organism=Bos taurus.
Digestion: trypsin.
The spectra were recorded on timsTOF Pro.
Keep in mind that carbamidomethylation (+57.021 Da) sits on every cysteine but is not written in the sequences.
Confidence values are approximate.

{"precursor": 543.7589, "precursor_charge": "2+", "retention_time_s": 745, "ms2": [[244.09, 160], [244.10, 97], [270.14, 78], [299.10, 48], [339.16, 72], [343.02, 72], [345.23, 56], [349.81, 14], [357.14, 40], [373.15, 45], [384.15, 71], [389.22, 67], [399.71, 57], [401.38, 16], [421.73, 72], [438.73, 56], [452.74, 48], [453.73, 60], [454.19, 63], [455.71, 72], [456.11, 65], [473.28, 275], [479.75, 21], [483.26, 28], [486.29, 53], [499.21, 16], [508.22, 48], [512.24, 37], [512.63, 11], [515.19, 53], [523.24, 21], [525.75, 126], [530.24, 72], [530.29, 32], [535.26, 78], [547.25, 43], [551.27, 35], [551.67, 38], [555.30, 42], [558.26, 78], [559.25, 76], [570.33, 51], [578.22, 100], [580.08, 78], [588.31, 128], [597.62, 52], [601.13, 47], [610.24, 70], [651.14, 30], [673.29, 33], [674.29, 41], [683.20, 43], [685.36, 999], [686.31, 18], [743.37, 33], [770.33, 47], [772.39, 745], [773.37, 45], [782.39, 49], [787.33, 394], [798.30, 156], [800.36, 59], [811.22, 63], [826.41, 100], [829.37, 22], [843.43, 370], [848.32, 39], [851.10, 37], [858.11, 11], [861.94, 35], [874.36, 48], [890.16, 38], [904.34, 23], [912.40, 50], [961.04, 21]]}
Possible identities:
1. DQASPDQGLR 99%
Modified residues: none
Cleavages seen: 7 of 9
Source protein: Wee1-like protein kinase (WEE2, A0AAA9TMY2)
Peaks accounted for: 345.23 = y(3), 473.28 = y(4), 588.31 = y(5), 685.36 = y(6), 772.39 = y(7), 843.43 = y(8), 244.09 = b(2), 499.21 = b(5), 912.40 = b(9), 826.41 = y(8)-NH3, 384.15 = b(4)-H2O, 535.26 = parent-NH3^2+